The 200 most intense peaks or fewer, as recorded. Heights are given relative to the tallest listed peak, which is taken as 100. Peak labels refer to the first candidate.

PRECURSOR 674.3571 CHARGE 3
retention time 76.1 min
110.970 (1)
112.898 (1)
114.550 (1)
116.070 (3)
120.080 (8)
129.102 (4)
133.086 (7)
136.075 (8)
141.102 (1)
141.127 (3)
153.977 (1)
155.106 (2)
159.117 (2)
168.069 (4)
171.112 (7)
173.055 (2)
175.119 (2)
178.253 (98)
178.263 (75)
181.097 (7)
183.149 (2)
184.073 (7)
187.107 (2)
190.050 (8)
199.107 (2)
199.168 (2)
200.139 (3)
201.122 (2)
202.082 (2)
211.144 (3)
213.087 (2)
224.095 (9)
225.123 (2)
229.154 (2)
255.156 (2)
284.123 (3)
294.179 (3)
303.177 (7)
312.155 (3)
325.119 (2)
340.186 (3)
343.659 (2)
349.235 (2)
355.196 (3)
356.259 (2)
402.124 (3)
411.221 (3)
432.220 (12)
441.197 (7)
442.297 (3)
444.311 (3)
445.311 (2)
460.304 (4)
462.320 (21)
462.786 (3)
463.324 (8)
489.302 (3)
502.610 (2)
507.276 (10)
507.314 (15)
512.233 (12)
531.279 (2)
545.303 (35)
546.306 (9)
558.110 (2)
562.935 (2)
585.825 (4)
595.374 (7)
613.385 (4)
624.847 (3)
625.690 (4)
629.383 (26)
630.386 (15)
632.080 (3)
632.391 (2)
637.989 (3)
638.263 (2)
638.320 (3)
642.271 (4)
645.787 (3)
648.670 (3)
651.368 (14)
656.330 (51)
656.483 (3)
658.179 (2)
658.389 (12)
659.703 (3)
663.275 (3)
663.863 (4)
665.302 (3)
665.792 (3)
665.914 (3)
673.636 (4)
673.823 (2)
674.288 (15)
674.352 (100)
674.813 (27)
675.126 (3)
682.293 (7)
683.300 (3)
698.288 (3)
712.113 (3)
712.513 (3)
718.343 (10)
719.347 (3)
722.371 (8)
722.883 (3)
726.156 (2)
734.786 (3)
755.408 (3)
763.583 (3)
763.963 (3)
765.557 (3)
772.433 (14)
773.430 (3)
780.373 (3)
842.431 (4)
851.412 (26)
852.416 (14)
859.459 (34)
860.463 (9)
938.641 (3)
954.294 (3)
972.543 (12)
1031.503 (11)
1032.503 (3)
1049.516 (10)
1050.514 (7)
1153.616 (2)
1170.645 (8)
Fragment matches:
a2	141.102
y1	175.119
b3	284.123
y2	303.177
int. PDV	312.155
int. EPL	340.186
y3	432.220
int. PDVE	441.197
b5	512.233
y4	545.303
y4 13C	546.306
y10^2+	585.825
int. PLEPTL	651.368
y5	658.389
parent^3+	674.352
b7	722.371
y13^2+	755.408
y6	772.433
y6 13C	773.430
y7-NH3	842.431
b8	851.412
b8 13C	852.416
y7	859.459
y7 13C	860.463
y8	972.543
b10-H2O	1031.503
b10-H2O 13C	1032.503
b10	1049.516
b10 13C	1050.514
y10-NH3	1153.616
y10	1170.645
Plausible peptides:
- APDVEPLEPTLSNIIEQR (99%)
Mods: none | Molecular formula: C88H145N23O31 | Explained intensity: 38% | Bond coverage: 12 of 17 | From protein: ATPase GET3 (GET3, O43681) | Position in protein: 18-35 | Taxon: Homo sapiens | Neutral mass: 2020.049 Da | Order not shown by the fragments: A1-D3, V4-E5, P6-L7, P9-T10

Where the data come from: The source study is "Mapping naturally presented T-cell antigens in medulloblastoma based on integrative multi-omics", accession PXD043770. Sampled organism(s): Homo sapiens. The spectra come from peptides that were not subjected to protease digestion. Spectra from Orbitrap Fusion Lumos, fragmentation method HCD.